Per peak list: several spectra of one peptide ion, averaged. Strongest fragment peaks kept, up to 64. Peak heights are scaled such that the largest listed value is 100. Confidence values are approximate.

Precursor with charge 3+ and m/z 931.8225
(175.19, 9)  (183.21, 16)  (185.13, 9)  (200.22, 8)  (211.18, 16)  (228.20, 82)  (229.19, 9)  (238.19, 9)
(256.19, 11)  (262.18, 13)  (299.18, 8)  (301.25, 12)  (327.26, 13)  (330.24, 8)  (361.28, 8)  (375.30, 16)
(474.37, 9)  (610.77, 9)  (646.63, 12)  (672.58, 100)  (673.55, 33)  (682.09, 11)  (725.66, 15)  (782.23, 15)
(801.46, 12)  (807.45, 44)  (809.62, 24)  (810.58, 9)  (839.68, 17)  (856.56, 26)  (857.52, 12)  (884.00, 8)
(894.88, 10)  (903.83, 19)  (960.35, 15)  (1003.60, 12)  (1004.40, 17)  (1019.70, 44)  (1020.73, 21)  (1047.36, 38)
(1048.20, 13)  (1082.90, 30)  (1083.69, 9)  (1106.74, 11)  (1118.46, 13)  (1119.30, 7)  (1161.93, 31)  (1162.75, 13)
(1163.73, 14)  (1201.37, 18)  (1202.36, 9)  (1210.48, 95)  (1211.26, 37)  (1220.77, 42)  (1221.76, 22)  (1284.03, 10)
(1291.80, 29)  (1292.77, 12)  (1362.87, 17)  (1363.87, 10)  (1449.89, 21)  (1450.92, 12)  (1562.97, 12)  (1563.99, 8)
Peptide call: LNFPSAASSLQDLSAAGGSPLHPTLVSR (firm)
Monoisotopic mass: 2792.4457 Da; Intensity explained: 77%
Identified fragments:
(175.19, 9)(y1)  (183.21, 16)(n/a)  (185.13, 9)(n/a)  (200.22, 8)(a2)  (211.18, 16)(b2-NH3)  (228.20, 82)(b2)  (229.19, 9)(n/a)  (238.19, 9)(n/a)
(256.19, 11)(n/a)  (262.18, 13)(y2)  (299.18, 8)(n/a)  (301.25, 12)(n/a)  (327.26, 13)(n/a)  (330.24, 8)(n/a)  (361.28, 8)(y3)  (375.30, 16)(b3)
(474.37, 9)(y4)  (610.77, 9)(n/a)  (646.63, 12)(y13^2+)  (672.58, 100)(y6)  (673.55, 33)(y6 iso1)  (682.09, 11)(y14^2+)  (725.66, 15)(y15^2+)  (782.23, 15)(y16^2+)
(801.46, 12)(n/a)  (807.45, 44)(n/a)  (809.62, 24)(y7)  (810.58, 9)(y7 iso1)  (839.68, 17)(y17^2+)  (856.56, 26)(y26^3+)  (857.52, 12)(n/a)  (884.00, 8)(n/a)
(894.88, 10)(n/a)  (903.83, 19)(y18^2+)  (960.35, 15)(y19^2+)  (1003.60, 12)(y20^2+)  (1004.40, 17)(n/a)  (1019.70, 44)(y9)  (1020.73, 21)(y9 iso1)  (1047.36, 38)(y21^2+)
(1048.20, 13)(n/a)  (1082.90, 30)(y22^2+)  (1083.69, 9)(n/a)  (1106.74, 11)(y10)  (1118.46, 13)(y23^2+)  (1119.30, 7)(n/a)  (1161.93, 31)(y24^2+)  (1162.75, 13)(n/a)
(1163.73, 14)(y11)  (1201.37, 18)(y25-H2O^2+)  (1202.36, 9)(n/a)  (1210.48, 95)(y25^2+)  (1211.26, 37)(n/a)  (1220.77, 42)(y12)  (1221.76, 22)(y12 iso1)  (1284.03, 10)(y26^2+)
(1291.80, 29)(y13)  (1292.77, 12)(y13 iso1)  (1362.87, 17)(y14)  (1363.87, 10)(y14 iso1)  (1449.89, 21)(y15)  (1450.92, 12)(y15 iso1)  (1562.97, 12)(y16)  (1563.99, 8)(y16 iso1)

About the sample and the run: Sample from Zea mays. The fragmentation method was HCD. Expect fragment mass errors of up to 0.5 m/z.